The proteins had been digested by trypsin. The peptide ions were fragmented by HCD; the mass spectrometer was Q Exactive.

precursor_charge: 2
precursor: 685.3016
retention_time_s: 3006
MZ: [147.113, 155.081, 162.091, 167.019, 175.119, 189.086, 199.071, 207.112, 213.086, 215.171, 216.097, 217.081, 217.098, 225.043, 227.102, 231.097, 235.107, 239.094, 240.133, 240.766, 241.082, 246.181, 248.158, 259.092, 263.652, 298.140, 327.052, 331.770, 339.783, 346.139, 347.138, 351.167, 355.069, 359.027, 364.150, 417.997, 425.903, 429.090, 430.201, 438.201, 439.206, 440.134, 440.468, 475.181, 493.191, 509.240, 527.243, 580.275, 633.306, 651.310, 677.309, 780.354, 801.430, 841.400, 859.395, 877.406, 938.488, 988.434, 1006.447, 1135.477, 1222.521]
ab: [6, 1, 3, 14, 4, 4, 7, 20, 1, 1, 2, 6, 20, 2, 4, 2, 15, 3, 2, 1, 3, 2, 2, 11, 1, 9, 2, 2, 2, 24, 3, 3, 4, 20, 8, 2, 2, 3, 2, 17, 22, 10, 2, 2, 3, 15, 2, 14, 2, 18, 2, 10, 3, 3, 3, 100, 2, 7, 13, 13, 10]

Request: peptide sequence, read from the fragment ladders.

The precursor has m/z 685.3016 and charge 2+, which gives a neutral mass of 1368.589 Da.

y-ion series, C-terminus onward, starting at 19.018 (water plus a proton):
y1 147.113: +128.095 = K
y2 248.158: +101.045 = T
y3 351.167: +103.009 = C
y4 438.201: +87.034 = S
y5 509.240: +71.039 = A
y6 580.275: +71.035 = A
y7 651.310: +71.035 = A
y8 780.354: +129.044 = E
y9 877.406: +97.052 = P
y10 1006.447: +129.041 = E
y12 1222.521: +216.074 = possibly C + L/I, or D + T, or E + S
The gap from the last y ion to the whole peptide (MH+) is 147.07, which corresponds to F

Here is the b series, read from the N-terminus and starting from a proton (1.007):
b2 235.107: +234.100 = possibly A + Y, or F + S, or H + P
b3 364.150: +129.043 = E
b4 493.191: +129.041 = E

Between the cleavages of b 235.107 and y 1222.521, by the precursor mass: 87.02 = S

With a calculated mass of 1368.587 Da, FSEEPEAAASCTK is the matched peptide.

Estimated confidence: very strong, 99%
Fragment annotation: 877.406 y9, 346.139 b3-H2O, 439.206 y9 2+, 217.098 b2-H2O, 207.112 a2, 651.310 y7, 438.201 y4, 235.107 b2, 509.240 y5, 580.275 y6, 1006.447 y10, 259.092 int(EE), 780.354 y8, 1222.521 y12, 298.140 int(PEA), 364.150 b3, 199.071 int(SE-H2O), 988.434 y10-H2O, 147.113 y1, 217.081 int(SE), 189.086 int(SE-CO), 227.102 int(EP), 493.191 b4, 351.167 y3, 859.395 y9-H2O, 241.082 int(EE-H2O), 430.201 y9-H2O 2+, 231.097 int(EE-CO), 633.306 y7-H2O, 527.243 int(PEAAAS), 475.181 b4-H2O, 248.158 y2